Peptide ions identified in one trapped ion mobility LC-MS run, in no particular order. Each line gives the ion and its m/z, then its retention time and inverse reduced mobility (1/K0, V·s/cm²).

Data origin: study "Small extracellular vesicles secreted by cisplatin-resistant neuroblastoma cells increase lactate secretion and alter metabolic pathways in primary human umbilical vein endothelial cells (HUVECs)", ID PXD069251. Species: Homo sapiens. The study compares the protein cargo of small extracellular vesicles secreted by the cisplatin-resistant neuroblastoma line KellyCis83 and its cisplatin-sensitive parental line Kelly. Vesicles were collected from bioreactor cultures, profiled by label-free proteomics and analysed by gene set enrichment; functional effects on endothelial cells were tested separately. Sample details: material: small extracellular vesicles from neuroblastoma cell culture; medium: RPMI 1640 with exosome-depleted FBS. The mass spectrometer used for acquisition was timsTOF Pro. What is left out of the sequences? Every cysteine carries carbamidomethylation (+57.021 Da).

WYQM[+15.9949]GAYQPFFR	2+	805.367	38.1	1.034
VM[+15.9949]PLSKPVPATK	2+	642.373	13.3	0.958
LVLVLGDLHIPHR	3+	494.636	38.7	0.795
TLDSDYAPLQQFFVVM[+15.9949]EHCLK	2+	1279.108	49.5	1.312
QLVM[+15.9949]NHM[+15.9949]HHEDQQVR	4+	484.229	8.1	0.800
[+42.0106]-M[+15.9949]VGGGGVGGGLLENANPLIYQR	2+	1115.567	50.3	1.394
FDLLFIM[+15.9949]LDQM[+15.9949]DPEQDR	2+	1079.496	54.9	1.197
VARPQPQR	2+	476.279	9.0	0.816
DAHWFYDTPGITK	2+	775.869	34.0	1.030
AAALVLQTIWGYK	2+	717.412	48.4	1.025
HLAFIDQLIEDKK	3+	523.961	35.7	0.830
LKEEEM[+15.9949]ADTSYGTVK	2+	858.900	13.7	1.063
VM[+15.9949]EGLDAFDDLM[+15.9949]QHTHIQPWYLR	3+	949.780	44.6	1.085
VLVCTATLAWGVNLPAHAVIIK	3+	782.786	48.8	1.061
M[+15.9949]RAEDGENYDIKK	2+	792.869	9.7	1.023
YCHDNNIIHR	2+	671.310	9.9	0.942
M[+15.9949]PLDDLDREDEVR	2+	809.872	23.0	1.039
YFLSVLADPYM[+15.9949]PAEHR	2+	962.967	41.4	1.208
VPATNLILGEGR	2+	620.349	31.2	0.928